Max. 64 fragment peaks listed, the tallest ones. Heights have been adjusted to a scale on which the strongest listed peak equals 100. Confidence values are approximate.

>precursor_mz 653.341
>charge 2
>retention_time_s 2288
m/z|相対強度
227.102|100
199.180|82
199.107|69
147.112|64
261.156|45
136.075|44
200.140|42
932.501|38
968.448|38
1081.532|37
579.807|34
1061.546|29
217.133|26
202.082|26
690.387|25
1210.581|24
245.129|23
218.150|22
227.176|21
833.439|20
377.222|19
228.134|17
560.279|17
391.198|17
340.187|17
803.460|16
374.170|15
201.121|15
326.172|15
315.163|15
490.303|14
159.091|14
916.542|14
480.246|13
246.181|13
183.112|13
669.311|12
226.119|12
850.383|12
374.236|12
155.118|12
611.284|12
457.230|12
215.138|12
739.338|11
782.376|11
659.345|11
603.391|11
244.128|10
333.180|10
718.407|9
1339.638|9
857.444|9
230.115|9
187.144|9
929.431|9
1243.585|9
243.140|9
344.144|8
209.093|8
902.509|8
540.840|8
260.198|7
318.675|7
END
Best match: FPEVDDLIMVK
Estimated confidence: near certain
Elemental formula: C60H96N12O18S
Matched intensity: 27%
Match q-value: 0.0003
Order not fixed by the main ion series: none
Ion assignments:
ion	m/z
y_1+	147.11
y_2+	246.18
y_3+	377.22
y_4+	490.30
y_5+	603.39
y_6+	718.41
y_7+	833.44
y_8+	932.50
y_9+	1061.55
y_10++	579.81
b_2+	245.13
b_3+	374.17
a_2+	217.13
internal-PEV	326.17
internal-EVD	344.14
internal-DDLI	457.23
internal-PEVDDL	669.31

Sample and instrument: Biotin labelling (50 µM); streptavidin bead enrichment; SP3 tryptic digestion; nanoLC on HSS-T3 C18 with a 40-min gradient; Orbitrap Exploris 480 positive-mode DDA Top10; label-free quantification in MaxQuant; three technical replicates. Sample conditions: organism: Plasmodium falciparum; strain: NF54; extract: streptavidin pull-down of biotinylated proteins; method: nanoLC-MS/MS Orbitrap Exploris 480 DDA positive mode. Proteolytic enzyme: trypsin. Fragmented by HCD.